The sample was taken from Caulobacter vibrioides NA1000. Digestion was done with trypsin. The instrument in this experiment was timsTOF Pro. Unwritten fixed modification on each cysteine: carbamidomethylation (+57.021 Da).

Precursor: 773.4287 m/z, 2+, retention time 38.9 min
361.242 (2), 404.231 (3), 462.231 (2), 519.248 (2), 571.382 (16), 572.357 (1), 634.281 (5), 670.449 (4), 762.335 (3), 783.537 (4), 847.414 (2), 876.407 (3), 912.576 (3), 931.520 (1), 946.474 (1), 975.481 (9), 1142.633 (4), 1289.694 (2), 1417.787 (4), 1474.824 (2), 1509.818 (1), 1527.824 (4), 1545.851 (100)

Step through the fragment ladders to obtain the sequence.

The precursor has m/z 773.4287 and charge 2+, which gives a neutral mass of 1544.843 Da.

y series, C-terminal residue first, counted from water plus a proton (19.018):
y ion 361.242: +342.224 = residues left unassigned
y ion 571.382: +210.140 = maybe L/I + P; order not shown
y ion 670.449: +99.067 = V
y ion 783.537: +113.088 = L/I
y ion 912.576: +129.039 = E
y ion 1142.633: +230.057 = possibly D + D
y ion 1289.694: +147.061 = F
y ion 1417.787: +128.093 = K
y ion 1474.824: +57.037 = G
From the last y ion up to MH+: 71.03 = A

For the b series, read from the N-terminus and start from a proton (1.007):
b ion 404.231: +403.224 = residues left unassigned
b ion 519.248: +115.017 = D
b ion 634.281: +115.033 = D
b ion 876.407: +242.126 = maybe E + L/I, or K + N; order not shown
b ion 975.481: +99.074 = V

What the steps support is AGKFDDELV[210.140 Da][342.224 Da]; they leave the rest open. Mass does not tell L from I, so L stands for either.

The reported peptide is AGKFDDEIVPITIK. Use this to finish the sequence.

- PI: calculated 210.137, observed 210.140
- TIK: calculated 342.227, observed 342.224
Its calculated mass is 1544.845 Da, and the precursor gives 1544.843.

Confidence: secure, 99%
Ion assignments: {"y3": 361.242, "y5": 571.382, "y6": 670.449, "y7": 783.537, "y8": 912.576, "y10": 1142.633, "y11": 1289.694, "y12": 1417.787, "y13": 1474.824, "b4": 404.231, "b5": 519.248, "b6": 634.281, "b8": 876.407, "b9": 975.481, "parent": 1545.851}